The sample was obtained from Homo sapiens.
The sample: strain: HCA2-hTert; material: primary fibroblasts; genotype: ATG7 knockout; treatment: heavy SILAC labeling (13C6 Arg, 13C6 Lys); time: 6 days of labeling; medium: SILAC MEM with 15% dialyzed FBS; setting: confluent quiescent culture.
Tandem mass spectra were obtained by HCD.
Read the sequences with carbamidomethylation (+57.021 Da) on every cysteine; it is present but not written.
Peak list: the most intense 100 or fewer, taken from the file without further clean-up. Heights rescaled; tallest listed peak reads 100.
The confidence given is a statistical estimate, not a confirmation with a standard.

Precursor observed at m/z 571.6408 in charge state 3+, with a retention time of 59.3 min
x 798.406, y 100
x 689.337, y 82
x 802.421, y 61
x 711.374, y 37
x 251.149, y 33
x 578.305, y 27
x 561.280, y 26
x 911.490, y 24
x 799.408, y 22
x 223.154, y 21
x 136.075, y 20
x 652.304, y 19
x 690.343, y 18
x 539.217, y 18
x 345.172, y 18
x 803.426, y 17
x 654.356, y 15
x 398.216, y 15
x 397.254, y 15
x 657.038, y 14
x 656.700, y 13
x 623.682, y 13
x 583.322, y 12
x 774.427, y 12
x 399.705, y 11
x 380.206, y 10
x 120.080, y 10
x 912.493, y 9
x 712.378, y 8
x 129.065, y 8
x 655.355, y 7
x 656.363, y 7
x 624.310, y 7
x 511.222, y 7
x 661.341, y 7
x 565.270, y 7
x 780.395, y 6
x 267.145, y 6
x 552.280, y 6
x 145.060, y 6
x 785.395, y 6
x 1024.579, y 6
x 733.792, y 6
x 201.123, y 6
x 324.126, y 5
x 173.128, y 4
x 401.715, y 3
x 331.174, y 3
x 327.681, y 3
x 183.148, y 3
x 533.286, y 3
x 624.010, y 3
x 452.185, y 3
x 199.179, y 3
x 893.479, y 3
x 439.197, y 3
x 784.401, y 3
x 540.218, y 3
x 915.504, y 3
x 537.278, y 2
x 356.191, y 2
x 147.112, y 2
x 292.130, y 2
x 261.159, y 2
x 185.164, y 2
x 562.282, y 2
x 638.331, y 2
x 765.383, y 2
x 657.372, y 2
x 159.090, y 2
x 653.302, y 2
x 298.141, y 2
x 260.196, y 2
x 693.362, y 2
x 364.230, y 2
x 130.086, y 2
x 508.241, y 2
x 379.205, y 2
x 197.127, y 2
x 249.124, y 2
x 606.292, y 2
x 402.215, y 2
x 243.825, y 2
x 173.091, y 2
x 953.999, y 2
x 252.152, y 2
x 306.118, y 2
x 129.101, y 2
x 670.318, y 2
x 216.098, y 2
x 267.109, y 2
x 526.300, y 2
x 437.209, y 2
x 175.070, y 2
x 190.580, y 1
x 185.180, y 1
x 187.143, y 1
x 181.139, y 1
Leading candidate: HIFYQLLSGAGEHLK - 99%
Modified residues: none; Formula: C80H121N21O21; Cleavages seen: 13 of 14; Measured neutral mass: 1711.901 Da
Peak annotations:
y8: 798.406
b5: 689.337
b6: 802.421
y7: 711.374
b2: 251.149
b4: 561.280
y9: 911.490
y8 isotope: 799.408
a2: 223.154
Y immonium: 136.075
b5 isotope: 690.343
b5(2+): 345.172
b6 isotope: 803.426
y6: 654.356
b3: 398.216
y3: 397.254
y5: 583.322
a6: 774.427
y8(2+): 399.705
b3-18: 380.206
F immonium: 120.080
y9 isotope: 912.493
y7 isotope: 712.378
internal-GA: 129.065
y6 isotope: 655.355
a5: 661.341
y8-18: 780.395
internal-IFYQ: 552.280
internal-SG: 145.060
b6-17: 785.395
y10: 1024.579
internal-LS: 201.123
internal-LS-28: 173.128
b6(2+): 401.715
y6(2+): 327.681
a4: 533.286
y9-18: 893.479
internal-FYQ: 439.197
b7: 915.504
y7(2+): 356.191
y1: 147.112
internal-YQ: 292.130
internal-IF: 261.159
b4 isotope: 562.282
y2: 260.196
y7-18: 693.362
y1-17: 130.086
b6(2+) isotope: 402.215
b2 isotope: 252.152
y1-18: 129.101
internal-SGA: 216.098
internal-EH: 267.109
y4: 526.300
internal-GEHL: 437.209